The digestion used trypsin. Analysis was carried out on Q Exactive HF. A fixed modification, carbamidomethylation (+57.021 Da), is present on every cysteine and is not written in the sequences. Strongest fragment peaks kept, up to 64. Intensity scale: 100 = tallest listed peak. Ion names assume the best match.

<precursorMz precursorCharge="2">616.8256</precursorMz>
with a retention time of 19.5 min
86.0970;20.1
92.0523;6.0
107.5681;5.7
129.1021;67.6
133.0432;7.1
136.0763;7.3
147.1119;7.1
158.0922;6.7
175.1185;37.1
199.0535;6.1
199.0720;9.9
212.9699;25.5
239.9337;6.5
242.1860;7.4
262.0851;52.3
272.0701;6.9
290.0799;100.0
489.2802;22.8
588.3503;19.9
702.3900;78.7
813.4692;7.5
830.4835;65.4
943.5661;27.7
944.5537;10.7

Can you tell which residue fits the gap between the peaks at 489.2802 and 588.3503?
Gap: 99.0701 | Match: valine (V) | Residue mass: 99.0684

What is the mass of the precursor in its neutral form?
First m/z − 1.00728, then × 2: 1231.637 Da.

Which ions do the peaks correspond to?
175.1185 y1
489.2802 y4
588.3503 y5
702.3900 y6
830.4835 y7
943.5661 y8
290.0799 b2
158.0922 y1-17
272.0701 b2-18
133.0432 a1
262.0851 a2
242.1860 IK internal
86.0970 imm(L/I)

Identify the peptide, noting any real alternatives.
CEIKNVNSIR, very strong, 99%

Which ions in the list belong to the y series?
y1, y4, y5, y6, y7 and y8.

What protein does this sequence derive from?
Aspartyl/glutamyl-tRNA(Asn/Gln) amidotransferase subunit B (gatB, A0A1I7N123, Hyphomicrobium facile), residues 230 to 239; number of other genes with the same peptide: 1.